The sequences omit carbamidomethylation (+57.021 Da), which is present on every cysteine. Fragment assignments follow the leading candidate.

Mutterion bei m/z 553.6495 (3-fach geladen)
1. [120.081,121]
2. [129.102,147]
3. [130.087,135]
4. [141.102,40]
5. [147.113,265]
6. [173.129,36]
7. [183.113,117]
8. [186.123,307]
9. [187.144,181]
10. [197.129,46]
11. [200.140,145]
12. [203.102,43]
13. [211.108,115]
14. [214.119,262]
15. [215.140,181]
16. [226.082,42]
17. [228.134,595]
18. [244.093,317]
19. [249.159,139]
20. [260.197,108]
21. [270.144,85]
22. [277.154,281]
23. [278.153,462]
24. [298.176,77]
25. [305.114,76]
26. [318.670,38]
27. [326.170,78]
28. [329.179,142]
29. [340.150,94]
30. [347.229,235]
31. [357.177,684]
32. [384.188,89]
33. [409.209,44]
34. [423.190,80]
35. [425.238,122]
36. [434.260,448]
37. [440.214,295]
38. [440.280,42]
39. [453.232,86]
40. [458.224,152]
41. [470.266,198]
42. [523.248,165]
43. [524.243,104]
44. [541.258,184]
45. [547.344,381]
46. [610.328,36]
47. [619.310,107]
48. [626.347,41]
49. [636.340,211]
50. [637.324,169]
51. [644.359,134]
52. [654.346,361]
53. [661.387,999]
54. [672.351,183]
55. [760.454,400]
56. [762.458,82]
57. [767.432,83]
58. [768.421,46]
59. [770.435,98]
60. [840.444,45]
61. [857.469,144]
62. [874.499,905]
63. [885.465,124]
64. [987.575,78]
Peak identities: 147.11 [y_1 +K]; 260.20 [y_2 +I]; 347.23 [y_3 +S]; 434.26 [y_4 +S]; 547.34 [y_5 +L]; 661.39 [y_6 +N]; 760.45 [y_7 +V]; 874.50 [y_8 +N]; 987.58 [y_9 +I]; 228.13 [b_2 +IN]; 357.18 [b_3 +E]; 470.27 [b_4 +L]; 672.35 [b_6 +TT]; 129.10 [y_1-H2O]; 130.09 [y_1-NH3]; 644.36 [y_6-NH3]; 857.47 [y_8-NH3]; 211.11 [b_2-NH3]; 340.15 [b_3-NH3]; 453.23 [b_4-NH3]; 654.35 [b_6-H2O]; 767.43 [b_7-H2O]; 200.14 [a_2]; 329.18 [a_3]; 186.12 [int NV-CO]; 187.14 [int LT-CO]; 197.13 [int LT-H2O]; 203.10 [int TT]; 214.12 [int NV]; 215.14 [int LT]; 226.08 [int NE-H2O]; 244.09 [int NE]; 458.22 [int NELT]
Suggested sequence: INELTTINVNLSSIK
Match confidence: 0.99
Lower-ranked matches: none close
Modified residues: none
Formula: C72H127N19O25
Cleavages seen: 12 of 14
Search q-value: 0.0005
Protein's organism: Psylliodes chrysocephalus

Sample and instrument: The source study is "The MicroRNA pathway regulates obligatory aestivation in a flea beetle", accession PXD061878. Biological source: Psylliodes chrysocephalus. Conditions of this sample: material: whole body, adult females (pool of 4). Protein digestion was performed with trypsin. The mass spectrometer used was Q Exactive, with HCD as the fragmentation method.